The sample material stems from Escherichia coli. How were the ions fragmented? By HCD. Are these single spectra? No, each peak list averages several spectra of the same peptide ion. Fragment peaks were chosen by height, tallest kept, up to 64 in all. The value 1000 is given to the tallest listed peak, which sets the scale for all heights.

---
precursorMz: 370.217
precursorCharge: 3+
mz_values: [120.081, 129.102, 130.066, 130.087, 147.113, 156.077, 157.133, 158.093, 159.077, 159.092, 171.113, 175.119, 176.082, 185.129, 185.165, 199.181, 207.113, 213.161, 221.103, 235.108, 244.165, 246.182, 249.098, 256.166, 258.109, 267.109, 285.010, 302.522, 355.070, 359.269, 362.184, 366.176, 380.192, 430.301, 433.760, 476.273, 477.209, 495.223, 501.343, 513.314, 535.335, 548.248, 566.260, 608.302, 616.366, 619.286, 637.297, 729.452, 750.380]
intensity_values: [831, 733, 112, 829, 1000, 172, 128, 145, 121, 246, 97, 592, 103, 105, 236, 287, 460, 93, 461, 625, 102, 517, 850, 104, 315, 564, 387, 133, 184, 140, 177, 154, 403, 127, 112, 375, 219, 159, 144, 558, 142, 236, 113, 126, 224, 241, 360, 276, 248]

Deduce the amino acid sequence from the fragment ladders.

The uncharged mass of the precursor at m/z 370.217 (3+) is 1107.629 Da.

y ladder, starting at 19.018 for water plus a proton, read from the C-terminus:
y1 147.113: +128.095 = K
y2 246.182: +99.069 = V
y3 359.269: +113.087 = L/I
y4 430.301: +71.032 = A
y5 501.343: +71.042 = A
y6 616.366: +115.023 = D
y7 729.452: +113.086 = L/I
How far from the last y ion to MH+? 379.18 = a gap, not read here

For the b series, read from the N-terminus and start from a proton (1.007):
b 380.192: +379.185 = a gap, not read here
b 608.302: +228.110 = a gap that could be D + L/I, or E + V, or M + P
b 750.380: +142.078 = a mass that would fit A + A
Interval from the last b ion to the full peptide (MH+ less H2O): 340.25 = a gap, not read here

Result: [gap 379.185]LDAALVK, incomplete where a mass is shown. L stands for leucine or isoleucine, which have the same mass.

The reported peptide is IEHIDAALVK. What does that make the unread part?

379.185: IEH, 379.186 by calculation
Total: 1107.629 Da calculated, 1107.629 Da from the precursor.

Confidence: confident
Peak assignments: y1+ 147.113, y2+ 246.182, y3+ 359.269, y4+ 430.301, y5+ 501.343, y6+ 616.366, y7+ 729.452, y8++ 433.760, b3+ 380.192, b5+ 608.302, b7+ 750.380, y1-H2O+ 129.102, y1-NH3+ 130.087, b3-H2O+ 362.184, internal AAL 256.166, internal DAA 258.109, internal HID 366.176, internal EHID 495.223